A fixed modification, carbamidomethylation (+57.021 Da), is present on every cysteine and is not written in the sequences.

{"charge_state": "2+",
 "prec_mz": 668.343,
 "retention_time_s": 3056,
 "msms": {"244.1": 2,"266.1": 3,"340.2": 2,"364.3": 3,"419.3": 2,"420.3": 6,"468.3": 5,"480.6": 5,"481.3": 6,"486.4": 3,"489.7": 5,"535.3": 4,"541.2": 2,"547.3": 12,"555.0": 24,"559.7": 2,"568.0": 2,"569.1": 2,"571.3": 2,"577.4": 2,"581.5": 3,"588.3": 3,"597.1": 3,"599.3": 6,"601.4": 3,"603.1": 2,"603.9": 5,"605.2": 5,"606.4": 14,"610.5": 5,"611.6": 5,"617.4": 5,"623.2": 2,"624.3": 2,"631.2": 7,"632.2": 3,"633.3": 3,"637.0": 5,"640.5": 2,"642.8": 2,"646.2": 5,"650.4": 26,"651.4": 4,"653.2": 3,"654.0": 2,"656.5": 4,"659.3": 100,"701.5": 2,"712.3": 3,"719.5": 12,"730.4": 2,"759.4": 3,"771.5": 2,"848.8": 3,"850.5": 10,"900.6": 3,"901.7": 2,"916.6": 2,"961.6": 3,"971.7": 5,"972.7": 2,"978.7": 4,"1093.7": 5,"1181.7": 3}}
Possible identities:
  EIDQMIADK(+8.01)EK(+8.01) [firm, 99%]
Elemental formula: C43[13C]12H94N10[15N]4O21S | Matched intensity: 54% | From protein: Ribosome-recycling factor (frr, A6QGF9) | Residues whose order the peaks leave open: K9-E10
Explained peaks: 266.1 y2-H2O; 340.2 b3-H2O; 420.3 y3; 468.3 b4-H2O; 486.4 b4; 535.3 y4; 547.3 y9++; 588.3 y5-H2O; 599.3 b5-H2O; 603.9 y10++; 606.4 y5; 617.4 b5; 659.3 prec-H2O++; 701.5 y6-H2O; 712.3 b6-H2O; 719.5 y6; 730.4 b6; 850.5 y7; 961.6 y8-NH3; 978.7 y8; 1093.7 y9; 1181.7 b10

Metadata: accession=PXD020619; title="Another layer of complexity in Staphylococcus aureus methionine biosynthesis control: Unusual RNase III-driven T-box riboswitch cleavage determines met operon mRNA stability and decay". The sample was sourced from Staphylococcus aureus subsp. aureus str. Newman. The digestion used trypsin. Fragmentation method: CID. Fragment m/z values are accurate only to about 0.5.